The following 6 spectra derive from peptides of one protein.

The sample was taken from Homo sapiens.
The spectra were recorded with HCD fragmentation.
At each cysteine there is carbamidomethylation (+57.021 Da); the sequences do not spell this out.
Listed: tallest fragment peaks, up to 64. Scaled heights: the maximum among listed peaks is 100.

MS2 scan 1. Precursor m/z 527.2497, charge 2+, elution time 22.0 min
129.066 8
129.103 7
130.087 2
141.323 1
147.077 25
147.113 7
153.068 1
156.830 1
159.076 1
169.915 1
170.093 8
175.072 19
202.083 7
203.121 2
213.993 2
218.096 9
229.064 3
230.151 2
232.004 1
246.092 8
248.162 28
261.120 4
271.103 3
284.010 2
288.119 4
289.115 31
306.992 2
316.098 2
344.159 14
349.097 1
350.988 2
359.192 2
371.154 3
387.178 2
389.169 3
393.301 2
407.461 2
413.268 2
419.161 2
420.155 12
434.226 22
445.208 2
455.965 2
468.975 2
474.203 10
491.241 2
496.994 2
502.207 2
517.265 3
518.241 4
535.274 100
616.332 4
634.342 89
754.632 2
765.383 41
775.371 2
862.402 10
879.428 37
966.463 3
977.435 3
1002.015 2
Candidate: SSNMVTGETK, probability 0.99
Peak assignments: [(129.103, "y1-18"), (130.087, "y1-17"), (147.077, "a2"), (147.113, "y1"), (159.076, "int(TG)"), (175.072, "b2"), (202.083, "int(SN)"), (218.096, "int(NM-28)"), (230.151, "y2-18"), (246.092, "int(NM)"), (248.162, "y2"), (261.120, "a3"), (271.103, "b3-18"), (288.119, "int(TGE)"), (289.115, "b3"), (359.192, "y3-18"), (389.169, "int(TGET)"), (420.155, "b4"), (434.226, "y4"), (517.265, "y5-18"), (518.241, "p-18^2"), (535.274, "y5"), (616.332, "y6-18"), (634.342, "y6"), (765.383, "y7"), (862.402, "y8-17"), (879.428, "y8"), (966.463, "y9")]

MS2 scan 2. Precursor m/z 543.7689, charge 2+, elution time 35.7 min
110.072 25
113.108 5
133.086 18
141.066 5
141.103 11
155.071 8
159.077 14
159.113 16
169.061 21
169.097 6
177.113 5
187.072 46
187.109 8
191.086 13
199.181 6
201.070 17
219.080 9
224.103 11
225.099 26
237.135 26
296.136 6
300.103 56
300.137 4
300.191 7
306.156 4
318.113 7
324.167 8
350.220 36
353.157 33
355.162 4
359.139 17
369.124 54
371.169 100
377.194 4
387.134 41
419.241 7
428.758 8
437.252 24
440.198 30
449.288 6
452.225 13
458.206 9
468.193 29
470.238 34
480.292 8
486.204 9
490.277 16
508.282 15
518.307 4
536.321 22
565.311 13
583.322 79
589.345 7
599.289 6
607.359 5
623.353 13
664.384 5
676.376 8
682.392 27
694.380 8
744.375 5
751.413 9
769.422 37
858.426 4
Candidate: EGMSVLVHSAG, probability 0.99
Peak assignments: [(110.072, "imm(H)"), (159.077, "a2"), (159.113, "int(SV-28)"), (169.061, "b2-18"), (169.097, "int(SV-18)"), (187.072, "b2"), (187.109, "int(SV)"), (191.086, "int(MS-28)"), (201.070, "int(MS-18)"), (219.080, "int(MS)"), (225.099, "int(HS)"), (237.135, "int(VH)"), (296.136, "int(HSA)"), (300.103, "b3-18"), (300.191, "int(SVL)"), (306.156, "int(VHS-18)"), (318.113, "b3"), (324.167, "int(VHS)"), (350.220, "int(LVH)"), (353.157, "y4-18"), (371.169, "y4"), (387.134, "b4-18"), (437.252, "int(LVHS)"), (449.288, "int(VLVH)"), (452.225, "y5-18"), (470.238, "y5"), (486.204, "b5-18"), (565.311, "y6-18"), (583.322, "y6"), (599.289, "b6-18"), (664.384, "y7-18"), (682.392, "y7"), (751.413, "y8-18"), (769.422, "y8")]

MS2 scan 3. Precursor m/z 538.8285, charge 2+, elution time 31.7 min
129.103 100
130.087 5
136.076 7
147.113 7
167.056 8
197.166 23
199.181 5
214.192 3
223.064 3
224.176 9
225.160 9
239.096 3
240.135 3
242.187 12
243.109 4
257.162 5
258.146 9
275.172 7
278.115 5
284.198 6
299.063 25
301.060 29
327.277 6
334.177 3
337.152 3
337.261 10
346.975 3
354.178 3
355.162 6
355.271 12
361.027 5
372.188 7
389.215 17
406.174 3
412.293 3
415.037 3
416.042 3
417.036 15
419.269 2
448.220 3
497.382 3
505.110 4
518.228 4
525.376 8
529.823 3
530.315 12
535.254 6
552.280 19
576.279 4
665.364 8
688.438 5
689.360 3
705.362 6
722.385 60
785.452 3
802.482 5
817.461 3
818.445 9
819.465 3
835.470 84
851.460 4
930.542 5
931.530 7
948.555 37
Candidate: KLIGLYNQK, probability 0.99
Peak assignments: [(129.103, "y1-18"), (130.087, "y1-17"), (136.076, "imm(Y)"), (147.113, "y1"), (214.192, "a2"), (224.176, "b2-18"), (225.160, "b2-17"), (242.187, "b2"), (243.109, "int(NQ)"), (257.162, "y2-18"), (258.146, "y2-17"), (275.172, "y2"), (278.115, "int(YN)"), (284.198, "int(LIG)"), (327.277, "a3"), (334.177, "int(GLY)"), (337.261, "b3-18"), (355.271, "b3"), (372.188, "y3-17"), (389.215, "y3"), (406.174, "int(YNQ)"), (412.293, "b4"), (448.220, "int(GLYN)"), (497.382, "a5"), (525.376, "b5"), (529.823, "p-18^2"), (530.315, "p-17^2"), (535.254, "y4-17"), (552.280, "y4"), (665.364, "y5"), (688.438, "b6"), (705.362, "y6-17"), (722.385, "y6"), (785.452, "b7-17"), (802.482, "b7"), (818.445, "y7-17"), (835.470, "y7"), (930.542, "b8"), (931.530, "y8-17"), (948.555, "y8")]

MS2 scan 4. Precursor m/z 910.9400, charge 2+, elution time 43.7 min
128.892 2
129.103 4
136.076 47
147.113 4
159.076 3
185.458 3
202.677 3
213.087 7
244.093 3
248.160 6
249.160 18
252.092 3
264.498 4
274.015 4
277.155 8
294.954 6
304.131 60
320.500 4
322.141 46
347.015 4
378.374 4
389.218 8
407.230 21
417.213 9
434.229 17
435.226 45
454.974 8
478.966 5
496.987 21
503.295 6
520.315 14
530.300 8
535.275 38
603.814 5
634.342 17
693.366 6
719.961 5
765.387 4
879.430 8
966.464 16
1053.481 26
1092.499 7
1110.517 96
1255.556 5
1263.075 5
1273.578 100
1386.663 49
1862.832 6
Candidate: GTYILYGSSNMVTGETK, probability 0.90
Peak assignments: [(129.103, "y1-18"), (136.076, "imm(Y)"), (147.113, "y1"), (159.076, "b2"), (248.160, "y2"), (249.160, "int(YI-28)"), (277.155, "int(YI)"), (304.131, "b3-18"), (322.141, "b3"), (407.230, "a4"), (417.213, "b4-18"), (434.229, "y4"), (435.226, "b4"), (530.300, "b5-18"), (535.275, "y5"), (634.342, "y6"), (693.366, "b6-18"), (765.387, "y7"), (879.430, "y8"), (966.464, "y9"), (1053.481, "y10"), (1092.499, "y11-18"), (1110.517, "y11"), (1255.556, "y12-18"), (1273.578, "y12"), (1386.663, "y13")]

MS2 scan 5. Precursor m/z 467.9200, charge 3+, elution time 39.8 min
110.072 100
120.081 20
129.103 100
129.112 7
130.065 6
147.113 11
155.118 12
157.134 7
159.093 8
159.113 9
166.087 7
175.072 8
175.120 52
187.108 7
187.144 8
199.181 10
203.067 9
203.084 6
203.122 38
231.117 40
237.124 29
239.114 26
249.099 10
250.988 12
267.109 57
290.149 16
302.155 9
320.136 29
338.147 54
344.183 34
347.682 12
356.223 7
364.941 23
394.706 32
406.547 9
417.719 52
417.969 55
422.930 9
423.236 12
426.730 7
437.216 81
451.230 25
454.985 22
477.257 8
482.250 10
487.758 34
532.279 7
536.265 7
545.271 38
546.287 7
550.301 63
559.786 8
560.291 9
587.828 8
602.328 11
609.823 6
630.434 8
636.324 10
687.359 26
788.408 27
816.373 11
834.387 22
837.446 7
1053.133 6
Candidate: AIKDSVTHLFDR, probability 0.90
Peak assignments: [(110.072, "imm(H)"), (120.081, "imm(F)"), (157.134, "a2"), (159.113, "int(SV-28)"), (175.072, "int(DS-28)"), (175.120, "y1"), (187.108, "int(SV)"), (203.067, "int(DS)"), (239.114, "int(TH)"), (290.149, "y2"), (344.183, "y5^2"), (394.706, "y6^2"), (406.547, "y10^3"), (426.730, "b8^2"), (437.216, "y3"), (487.758, "y8^2"), (536.265, "y9-18^2"), (545.271, "y9^2"), (550.301, "y4"), (687.359, "y5"), (788.408, "y6")]

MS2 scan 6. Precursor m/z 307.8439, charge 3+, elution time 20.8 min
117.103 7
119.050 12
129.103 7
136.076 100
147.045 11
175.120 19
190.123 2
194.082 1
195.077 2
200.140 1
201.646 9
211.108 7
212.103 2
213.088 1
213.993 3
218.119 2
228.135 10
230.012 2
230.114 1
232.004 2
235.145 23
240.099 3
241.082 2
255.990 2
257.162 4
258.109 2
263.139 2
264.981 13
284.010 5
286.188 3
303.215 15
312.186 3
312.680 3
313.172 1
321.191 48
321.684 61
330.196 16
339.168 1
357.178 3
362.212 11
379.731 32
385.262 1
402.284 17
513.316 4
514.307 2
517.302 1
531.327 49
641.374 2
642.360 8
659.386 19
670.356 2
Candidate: YVQEVKR, probability 0.99
Peak assignments: [(136.076, "imm(Y)"), (175.120, "y1"), (200.140, "int(VQ-28)"), (201.646, "y3^2"), (228.135, "int(VQ)"), (230.114, "int(QE-28)"), (235.145, "a2"), (240.099, "int(QE-18)"), (257.162, "y4-18^2"), (258.109, "int(QE)"), (263.139, "b2"), (286.188, "y2-17"), (303.215, "y2"), (321.191, "y5-18^2"), (321.684, "y5-17^2"), (330.196, "y5^2"), (339.168, "int(VQE-18)"), (357.178, "int(VQE)"), (379.731, "y6^2"), (402.284, "y3"), (513.316, "y4-18"), (531.327, "y4"), (641.374, "y5-18"), (642.360, "y5-17"), (659.386, "y5")]

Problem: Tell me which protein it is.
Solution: Synaptic vesicle membrane protein VAT-1 homolog-like (VAT1L, Q9HCJ6).

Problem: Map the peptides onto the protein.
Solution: EGMSVLVHSAG (180-190), AIKDSVTHLFDR (220-231), YVQEVKR (235-241), GTYILYGSSNMVTGETK (270-286), SSNMVTGETK (277-286), KLIGLYNQK (337-345).

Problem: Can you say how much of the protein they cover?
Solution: 56 out of 419 residues (13%).